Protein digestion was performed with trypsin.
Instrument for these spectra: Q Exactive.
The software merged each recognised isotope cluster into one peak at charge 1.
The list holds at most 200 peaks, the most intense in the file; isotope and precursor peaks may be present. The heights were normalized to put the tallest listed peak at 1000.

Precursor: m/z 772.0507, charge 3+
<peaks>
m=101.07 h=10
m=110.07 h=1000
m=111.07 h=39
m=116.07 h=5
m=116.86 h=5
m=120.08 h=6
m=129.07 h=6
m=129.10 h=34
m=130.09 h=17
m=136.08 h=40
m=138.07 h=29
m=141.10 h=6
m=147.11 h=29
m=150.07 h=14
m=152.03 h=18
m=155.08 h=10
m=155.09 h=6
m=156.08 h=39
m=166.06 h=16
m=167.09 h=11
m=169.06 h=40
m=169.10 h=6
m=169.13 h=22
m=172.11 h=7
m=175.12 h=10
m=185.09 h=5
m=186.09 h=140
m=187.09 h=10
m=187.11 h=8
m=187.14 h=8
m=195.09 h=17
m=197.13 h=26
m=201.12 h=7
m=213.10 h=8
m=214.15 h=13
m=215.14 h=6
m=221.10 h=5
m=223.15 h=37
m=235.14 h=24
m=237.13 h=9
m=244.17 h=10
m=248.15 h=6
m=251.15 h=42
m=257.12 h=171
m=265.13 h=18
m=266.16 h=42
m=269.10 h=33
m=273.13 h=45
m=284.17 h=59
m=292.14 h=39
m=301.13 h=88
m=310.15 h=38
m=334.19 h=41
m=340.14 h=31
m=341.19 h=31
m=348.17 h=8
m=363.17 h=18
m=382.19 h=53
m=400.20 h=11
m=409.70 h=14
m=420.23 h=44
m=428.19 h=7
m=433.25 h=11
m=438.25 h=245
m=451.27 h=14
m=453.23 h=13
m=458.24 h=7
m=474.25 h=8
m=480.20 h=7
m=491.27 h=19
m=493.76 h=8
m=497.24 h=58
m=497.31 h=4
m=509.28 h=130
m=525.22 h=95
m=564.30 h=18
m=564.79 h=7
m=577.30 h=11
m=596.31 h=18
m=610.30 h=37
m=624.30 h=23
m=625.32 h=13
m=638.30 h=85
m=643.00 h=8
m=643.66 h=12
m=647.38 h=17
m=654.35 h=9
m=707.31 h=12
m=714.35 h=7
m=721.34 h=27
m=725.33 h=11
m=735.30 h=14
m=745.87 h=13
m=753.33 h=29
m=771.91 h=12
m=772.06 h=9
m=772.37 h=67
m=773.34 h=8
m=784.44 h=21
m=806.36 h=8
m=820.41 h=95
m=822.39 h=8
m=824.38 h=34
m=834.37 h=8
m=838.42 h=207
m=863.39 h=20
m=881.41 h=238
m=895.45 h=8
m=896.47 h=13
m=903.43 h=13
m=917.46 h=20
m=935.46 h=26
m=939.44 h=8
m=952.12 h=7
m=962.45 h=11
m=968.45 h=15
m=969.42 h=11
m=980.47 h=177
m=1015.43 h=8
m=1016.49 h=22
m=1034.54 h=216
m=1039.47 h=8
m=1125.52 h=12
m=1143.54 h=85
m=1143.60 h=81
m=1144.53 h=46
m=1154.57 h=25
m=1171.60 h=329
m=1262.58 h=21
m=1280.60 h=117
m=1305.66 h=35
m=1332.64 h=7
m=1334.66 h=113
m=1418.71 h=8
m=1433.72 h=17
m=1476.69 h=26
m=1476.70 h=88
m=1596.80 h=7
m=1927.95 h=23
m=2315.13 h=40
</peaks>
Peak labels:
147.11: y1 +K
284.17: y2 +H
341.19: y3 +G
438.25: y4 +P
509.28: y5 +A
624.30: y6 +D
824.38: y8 +AE
881.41: y9 +G
980.47: y10 +V
1143.54: y11 +Y
1280.60: y12 +H
1476.70: y14 +PV
895.45: y17^2 +ITV
186.09: b2 +GQ
257.12: b3 +A
525.22: b5 +MH
638.30: b6 +I
838.42: b8 +TV
935.46: b9 +P
1034.54: b10 +V
1171.60: b11 +H
1334.66: b12 +Y
1433.72: b13 +V
745.87: b14^2 +G
903.43: b17^2 +AED
129.10: y1-H2O
130.09: y1-NH3
266.16: y2-H2O
420.23: y4-H2O
806.36: y8-H2O
863.39: y9-H2O
1125.52: y11-H2O
1262.58: y12-H2O
169.06: b2-NH3
721.34: b7-H2O
820.41: b8-H2O
917.46: b9-H2O
1154.57: b11-NH3
577.30: b11-H2O^2
1143.60: a11
129.07: int GA
141.10: int AP-CO
155.08: int PG
167.09: int GH-CO
169.10: int AP
169.13: int VP-CO
187.14: int IT-CO
195.09: int GH
197.13: int VP
201.12: int TV
215.14: int IT
223.15: int HI-CO
237.13: int VH
251.15: int HI
269.10: int MH
273.13: int HY-CO
292.14: int PGH
301.13: int HY
334.19: int PVH
340.14: int AMH
363.17: int APGH
382.19: int MHI
400.20: int VHY
433.25: int VPVH
451.27: int HITV
453.23: int AMHI
596.31: int PVHYV
101.07: Q immonium
110.07: H immonium
136.08: Y immonium
111.07: H immonium isotope
187.09: b2 isotope
Proposed sequence: GQAMHITVPVHYVGAEDAPGHK (almost certain, 99%)
PTMs: none
Formula: C102H156N30O30S
Calculated mass: 2313.1324 Da
Share of listed intensity explained: 82%
Precursor neutral mass: 2313.130 Da